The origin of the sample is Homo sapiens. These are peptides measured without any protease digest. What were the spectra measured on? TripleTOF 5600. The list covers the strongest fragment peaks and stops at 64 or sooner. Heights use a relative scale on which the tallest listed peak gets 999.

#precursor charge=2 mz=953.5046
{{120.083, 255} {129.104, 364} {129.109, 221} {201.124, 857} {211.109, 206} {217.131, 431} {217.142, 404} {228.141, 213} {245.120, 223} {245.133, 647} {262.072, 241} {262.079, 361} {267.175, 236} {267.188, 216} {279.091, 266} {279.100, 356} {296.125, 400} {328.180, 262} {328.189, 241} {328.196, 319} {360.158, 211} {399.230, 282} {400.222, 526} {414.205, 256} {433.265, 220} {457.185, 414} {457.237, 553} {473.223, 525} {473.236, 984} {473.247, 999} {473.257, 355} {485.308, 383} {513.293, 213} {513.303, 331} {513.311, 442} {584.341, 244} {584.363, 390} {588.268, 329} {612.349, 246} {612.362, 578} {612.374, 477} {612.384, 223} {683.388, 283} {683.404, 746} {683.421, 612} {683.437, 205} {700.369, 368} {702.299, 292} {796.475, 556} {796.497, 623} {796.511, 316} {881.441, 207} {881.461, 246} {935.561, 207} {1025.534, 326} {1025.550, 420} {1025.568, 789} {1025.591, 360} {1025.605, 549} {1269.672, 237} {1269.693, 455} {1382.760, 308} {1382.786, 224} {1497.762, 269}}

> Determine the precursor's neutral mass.
By the relation M = (m/z − 1.00728) × 2, M is 1904.995 Da.

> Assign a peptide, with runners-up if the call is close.
GKVDIVAINDPFIDLNY [99%]

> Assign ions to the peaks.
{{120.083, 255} [imm. F] {129.104, 364} [?] {129.109, 221} [?] {201.124, 857} [?] {211.109, 206} [?] {217.131, 431} [?] {217.142, 404} [?] {228.141, 213} [?] {245.120, 223} [?] {245.133, 647} [?] {262.072, 241} [?] {262.079, 361} [?] {267.175, 236} [?] {267.188, 216} [?] {279.091, 266} [?] {279.100, 356} [y2-NH3] {296.125, 400} [y2] {328.180, 262} [?] {328.189, 241} [internal VDI] {328.196, 319} [?] {360.158, 211} [internal DPF] {399.230, 282} [?] {400.222, 526} [b4] {414.205, 256} [?] {433.265, 220} [?] {457.185, 414} [?] {457.237, 553} [?] {473.223, 525} [?] {473.236, 984} [?] {473.247, 999} [?] {473.257, 355} [?] {485.308, 383} [a5] {513.293, 213} [b10 2+] {513.303, 331} [b5] {513.311, 442} [?] {584.341, 244} [?] {584.363, 390} [?] {588.268, 329} [?] {612.349, 246} [?] {612.362, 578} [?] {612.374, 477} [b6] {612.384, 223} [?] {683.388, 283} [?] {683.404, 746} [b7] {683.421, 612} [?] {683.437, 205} [?] {700.369, 368} [internal PFIDLN] {702.299, 292} [?] {796.475, 556} [?] {796.497, 623} [b8] {796.511, 316} [?] {881.441, 207} [y7] {881.461, 246} [?] {935.561, 207} [?] {1025.534, 326} [?] {1025.550, 420} [?] {1025.568, 789} [b10] {1025.591, 360} [?] {1025.605, 549} [?] {1269.672, 237} [?] {1269.693, 455} [b12] {1382.760, 308} [b13] {1382.786, 224} [?] {1497.762, 269} [?]}

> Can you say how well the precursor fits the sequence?
From the calculated m/z, 953.5015, an error of +3.3 ppm follows.